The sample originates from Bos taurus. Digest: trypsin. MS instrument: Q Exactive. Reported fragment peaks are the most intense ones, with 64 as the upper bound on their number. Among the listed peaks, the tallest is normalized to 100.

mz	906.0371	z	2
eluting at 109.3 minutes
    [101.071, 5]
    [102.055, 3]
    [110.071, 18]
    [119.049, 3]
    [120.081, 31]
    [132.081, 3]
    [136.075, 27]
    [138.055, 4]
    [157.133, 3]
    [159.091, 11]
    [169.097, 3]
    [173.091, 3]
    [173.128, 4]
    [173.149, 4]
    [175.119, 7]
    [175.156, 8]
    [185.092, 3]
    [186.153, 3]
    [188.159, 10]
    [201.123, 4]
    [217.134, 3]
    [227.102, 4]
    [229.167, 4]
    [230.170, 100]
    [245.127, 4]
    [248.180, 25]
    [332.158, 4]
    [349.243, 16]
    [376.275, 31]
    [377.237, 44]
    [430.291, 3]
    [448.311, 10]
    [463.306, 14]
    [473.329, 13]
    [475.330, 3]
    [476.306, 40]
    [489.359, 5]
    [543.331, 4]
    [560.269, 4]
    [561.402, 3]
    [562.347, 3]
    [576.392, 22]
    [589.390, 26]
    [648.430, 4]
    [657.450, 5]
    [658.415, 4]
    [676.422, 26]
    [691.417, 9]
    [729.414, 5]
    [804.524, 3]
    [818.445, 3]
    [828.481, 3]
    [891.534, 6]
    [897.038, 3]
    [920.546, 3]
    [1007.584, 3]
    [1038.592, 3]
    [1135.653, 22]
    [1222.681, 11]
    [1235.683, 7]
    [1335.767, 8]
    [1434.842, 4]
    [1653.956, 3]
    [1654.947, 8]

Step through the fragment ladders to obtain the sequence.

Precursor at m/z 906.0371 and 2+, hence neutral mass 1810.060 Da.

Stepping through the y ions from the C-terminus, beginning from water plus a proton (19.018):
y1 376.275: +357.257 = K(+229.16)
y2 463.306: +87.031 = S
y3 576.392: +113.086 = L/I
y4 691.417: +115.025 = D
y6 891.534: +200.117 = possibly L/I + S, or T + V
y7 1038.592: +147.058 = F
y8 1135.653: +97.061 = P
y9 1222.681: +87.028 = S
y10 1335.767: +113.086 = L/I
y11 1434.842: +99.075 = V
Last y ion to whole peptide (MH+): 376.22 = F with the terminal +229.16

The b ions, taken from the N-terminus, build up from a proton (1.007):
b1 377.237: +376.230 = F with the terminal +229.16
b2 476.306: +99.069 = V
b3 589.390: +113.084 = L/I
b4 676.422: +87.032 = S
b6 920.546: +244.124 = possibly F + P, or L/I + M
b? 1235.683: +315.137 = possibly E + W
From the end of the b ladder to the whole peptide (MH+, less water): 557.37 = a gap of unknown composition

These singly charged ions give only part of the sequence: [TMT6plex]-FVLSPF<gap 200.117>DLSK[TMT6plex]. Read L as L or I.

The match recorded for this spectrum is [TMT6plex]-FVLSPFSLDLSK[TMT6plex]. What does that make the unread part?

- SL: calculated 200.116, observed 200.117
The whole peptide comes to 1810.065 Da, against 1810.060 measured.

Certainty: very strong, 99%
Peak labels:
| m/z | ion |
|---|---|
| 120.081 | immonium F |
| 173.128 | internal-LS-CO |
| 185.092 | internal-SP |
| 201.123 | internal-LS |
| 217.134 | internal-PF-CO |
| 230.170 | intact tag |
| 245.127 | internal-PF |
| 332.158 | internal-SPF |
| 349.243 | a_1+ |
| 376.275 | y_1+ |
| 377.237 | b_1+ |
| 448.311 | a_2+ |
| 463.306 | y_2+ |
| 476.306 | b_2+ |
| 560.269 | internal-PFSLD |
| 576.392 | y_3+ |
| 589.390 | b_3+ |
| 648.430 | a_4+ |
| 658.415 | b_4-H2O+ |
| 676.422 | b_4+ |
| 691.417 | y_4+ |
| 891.534 | y_6+ |
| 897.038 | precursor-H2O++ |
| 920.546 | b_6+ |
| 1038.592 | y_7+ |
| 1135.653 | y_8+ |
| 1222.681 | y_9+ |
| 1235.683 | b_9+ |
| 1335.767 | y_10+ |
| 1434.842 | y_11+ |